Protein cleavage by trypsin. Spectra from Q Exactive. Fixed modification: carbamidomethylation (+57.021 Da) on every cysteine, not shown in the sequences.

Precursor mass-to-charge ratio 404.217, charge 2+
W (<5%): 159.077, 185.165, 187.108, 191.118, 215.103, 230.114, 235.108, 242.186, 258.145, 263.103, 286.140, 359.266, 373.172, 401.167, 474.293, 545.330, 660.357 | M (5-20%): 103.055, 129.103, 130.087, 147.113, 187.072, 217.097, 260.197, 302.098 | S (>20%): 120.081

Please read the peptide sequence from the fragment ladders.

The precursor ion at m/z 404.217 carries charge 2+, so its neutral mass is 806.419 Da.

y ladder (C-terminus first), start = water + proton (19.018):
y1 147.113: +128.095 = K
y2 260.197: +113.084 = L/I
y3 359.266: +99.069 = V
y4 474.293: +115.027 = D
y5 545.330: +71.037 = A
y6 660.357: +115.027 = D
What is left from the last y ion to MH+: 147.07 = F

The peptide in the match is FDADVLK, at 806.417 Da by calculation. Telling L from I takes more than these masses.

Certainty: confident, 99%
Ions assigned: [(120.081, "F immonium"), (129.103, "y1-H2O"), (130.087, "y1-NH3"), (147.113, "y1"), (159.077, "internal-DA-CO"), (187.072, "internal-DA"), (187.108, "internal-DV-CO"), (215.103, "internal-DV"), (235.108, "a2"), (242.186, "y2-H2O"), (260.197, "y2"), (263.103, "b2"), (286.140, "internal-ADV"), (302.098, "internal-DAD"), (359.266, "y3"), (401.167, "internal-DADV"), (474.293, "y4"), (545.330, "y5"), (660.357, "y6")]